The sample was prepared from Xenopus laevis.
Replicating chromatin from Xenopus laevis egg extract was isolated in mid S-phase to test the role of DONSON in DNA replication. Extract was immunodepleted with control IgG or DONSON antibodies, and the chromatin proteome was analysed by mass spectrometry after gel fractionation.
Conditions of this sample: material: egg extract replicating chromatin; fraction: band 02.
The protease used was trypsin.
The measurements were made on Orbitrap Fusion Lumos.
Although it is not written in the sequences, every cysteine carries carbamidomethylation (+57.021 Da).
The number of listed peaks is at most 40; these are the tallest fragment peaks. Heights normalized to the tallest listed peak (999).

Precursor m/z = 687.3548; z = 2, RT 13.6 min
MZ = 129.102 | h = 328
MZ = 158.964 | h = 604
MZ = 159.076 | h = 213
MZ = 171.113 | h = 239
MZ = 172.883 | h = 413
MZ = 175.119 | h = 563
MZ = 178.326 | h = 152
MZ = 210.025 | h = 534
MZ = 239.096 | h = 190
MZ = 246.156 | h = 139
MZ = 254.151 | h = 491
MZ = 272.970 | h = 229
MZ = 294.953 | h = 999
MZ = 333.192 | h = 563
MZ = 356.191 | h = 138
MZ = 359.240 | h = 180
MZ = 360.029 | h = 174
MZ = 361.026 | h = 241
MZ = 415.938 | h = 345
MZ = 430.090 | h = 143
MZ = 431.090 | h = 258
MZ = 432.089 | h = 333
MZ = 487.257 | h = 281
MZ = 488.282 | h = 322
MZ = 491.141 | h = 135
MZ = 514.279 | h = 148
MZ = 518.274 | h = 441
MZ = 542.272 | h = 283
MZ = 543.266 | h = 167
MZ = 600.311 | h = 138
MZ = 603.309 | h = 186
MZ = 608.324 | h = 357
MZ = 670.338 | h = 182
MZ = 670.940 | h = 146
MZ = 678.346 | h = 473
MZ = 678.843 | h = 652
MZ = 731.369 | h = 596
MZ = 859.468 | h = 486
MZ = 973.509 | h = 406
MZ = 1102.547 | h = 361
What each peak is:
  175.119 y1 +R
  246.156 y2 +A
  359.240 y3 +L
  488.282 y4 +E
  603.309 y5 +D
  731.369 y6 +Q
  859.468 y7 +K
  973.509 y8 +N
  487.257 y8++
  1102.547 y9 +E
  608.324 y10++ +L
  159.076 b2 +GT
  543.266 y9-NH3++
  254.151 b3-H2O
  678.346 precursor-H2O++
  678.843 precursor-NH3++
Top candidate: GTLENKQDELAR
Confidence: confident, 99%
Monoisotopic mass: 1372.6947 Da
Precursor error: +0.3 ppm
Share of listed intensity explained: 44%
Cleavages seen: 10 of 11
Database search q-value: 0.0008
Measured neutral mass: 1372.695 Da